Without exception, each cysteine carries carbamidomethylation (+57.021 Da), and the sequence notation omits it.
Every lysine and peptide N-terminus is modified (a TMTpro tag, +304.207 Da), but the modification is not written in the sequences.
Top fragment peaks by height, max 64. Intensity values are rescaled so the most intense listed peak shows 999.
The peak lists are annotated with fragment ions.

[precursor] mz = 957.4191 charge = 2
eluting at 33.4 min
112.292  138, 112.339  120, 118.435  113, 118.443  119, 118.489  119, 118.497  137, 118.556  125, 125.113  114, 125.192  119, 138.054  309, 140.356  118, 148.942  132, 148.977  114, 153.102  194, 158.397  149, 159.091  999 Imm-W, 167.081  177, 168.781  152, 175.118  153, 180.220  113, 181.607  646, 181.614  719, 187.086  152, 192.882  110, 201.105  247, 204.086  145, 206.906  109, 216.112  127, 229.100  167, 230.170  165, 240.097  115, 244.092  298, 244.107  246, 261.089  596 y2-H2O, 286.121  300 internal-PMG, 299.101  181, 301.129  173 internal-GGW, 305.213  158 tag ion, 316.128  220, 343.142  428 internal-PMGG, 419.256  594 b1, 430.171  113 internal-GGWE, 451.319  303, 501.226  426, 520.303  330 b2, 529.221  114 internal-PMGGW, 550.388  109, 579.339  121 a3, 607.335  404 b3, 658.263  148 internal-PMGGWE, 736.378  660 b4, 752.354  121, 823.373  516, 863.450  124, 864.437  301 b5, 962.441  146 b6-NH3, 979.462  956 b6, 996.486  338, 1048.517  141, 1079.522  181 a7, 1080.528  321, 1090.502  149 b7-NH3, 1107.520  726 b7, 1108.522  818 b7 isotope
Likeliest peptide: NTSEQDQPMGGWEM
Est. probability: 0.99
Precursor mass error: -1.0 ppm
Explained intensity: 49%
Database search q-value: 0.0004
Organism: Homo sapiens
Neutral mass: 1912.824 Da
Termini: one end was not made by the enzyme
Residues whose order the peaks leave open: P8-M14

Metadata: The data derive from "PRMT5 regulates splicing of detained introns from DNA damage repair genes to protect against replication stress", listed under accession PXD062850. Organism: Homo sapiens. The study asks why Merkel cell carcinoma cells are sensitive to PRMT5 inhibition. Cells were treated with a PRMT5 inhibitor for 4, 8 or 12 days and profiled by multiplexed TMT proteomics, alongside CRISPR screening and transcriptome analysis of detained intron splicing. Sample conditions: material: Merkel cell carcinoma cells. Peptides were generated by digestion with trypsin. These are HCD spectra acquired on Orbitrap Eclipse.